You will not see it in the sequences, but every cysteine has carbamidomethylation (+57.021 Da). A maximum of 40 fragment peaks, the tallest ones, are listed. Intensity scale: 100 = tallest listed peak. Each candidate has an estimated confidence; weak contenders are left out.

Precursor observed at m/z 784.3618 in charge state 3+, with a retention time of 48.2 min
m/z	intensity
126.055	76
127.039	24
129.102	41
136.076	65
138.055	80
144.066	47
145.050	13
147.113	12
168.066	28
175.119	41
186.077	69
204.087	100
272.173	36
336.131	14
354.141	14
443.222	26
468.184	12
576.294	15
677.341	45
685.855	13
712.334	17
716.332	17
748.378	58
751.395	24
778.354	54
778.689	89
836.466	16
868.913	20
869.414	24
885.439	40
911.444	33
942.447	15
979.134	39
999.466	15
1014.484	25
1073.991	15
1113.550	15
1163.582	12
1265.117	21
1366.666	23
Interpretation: ESHNFHNDKEVEHATGCAIR
Estimated probability: 0.99
Modified residues: only the fixed ones | Precursor mass error: +5.4 ppm | Explained intensity: 40% | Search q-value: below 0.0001 | From protein: RRP12-like protein (A0A8R2M1G5) | Protein positions: 545-564 | Observed mass: 2350.064 Da | Order not fixed by the main ion series: E1-S2, H6-E10, G16-I19
Marked peaks: {"y(1)": 175.119, "b(3)-H2O": 336.131, "b(3)": 354.141, "y(8) 2+": 443.222, "b(4)": 468.184, "y(5)": 576.294, "y(6)": 677.341, "y(18) 3+": 712.334, "y(7)": 748.378, "precursor-H2O 3+": 778.354, "precursor-NH3 3+": 778.689, "y(15) 2+": 868.913, "y(15) 2+ iso1": 869.414, "y(8)": 885.439, "y(16) 2+": 942.447, "y(17) 2+": 999.466, "y(9)": 1014.484, "y(10)": 1113.550}

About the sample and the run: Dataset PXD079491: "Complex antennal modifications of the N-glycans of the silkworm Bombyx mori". The material is from Bombyx mori. Experimental condition: extract: HILIC glycopeptide enrichment, trypsin in-solution digest. Protease for the digest: trypsin. MS instrument: Q Exactive HF | fragmentation: HCD.